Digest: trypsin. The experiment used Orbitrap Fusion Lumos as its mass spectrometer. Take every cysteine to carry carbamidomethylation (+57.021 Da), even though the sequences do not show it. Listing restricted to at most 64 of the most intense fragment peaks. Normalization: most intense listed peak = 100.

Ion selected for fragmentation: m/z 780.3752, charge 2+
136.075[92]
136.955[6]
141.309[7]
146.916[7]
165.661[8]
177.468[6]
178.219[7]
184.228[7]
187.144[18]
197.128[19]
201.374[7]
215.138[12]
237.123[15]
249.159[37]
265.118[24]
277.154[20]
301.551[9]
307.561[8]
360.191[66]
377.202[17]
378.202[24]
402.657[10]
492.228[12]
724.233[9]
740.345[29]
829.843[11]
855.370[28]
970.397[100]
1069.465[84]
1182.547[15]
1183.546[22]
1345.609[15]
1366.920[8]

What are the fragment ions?
136.08 immonium Y; 187.14 a2; 197.13 b2-H2O; 215.14 b2; 237.12 internal TY-CO; 249.16 internal YL-CO; 265.12 internal TY; 277.15 internal YL; 360.19 b3-H2O; 377.20 y3; 378.20 b3; 492.23 y4; 740.35 y6; 855.37 y7; 970.40 y8; 1069.47 y9; 1182.55 y10; 1183.55 b10; 1345.61 y11

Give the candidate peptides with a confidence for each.
ITYLVN[Deamidated]DTFDTEK
ID confidence: high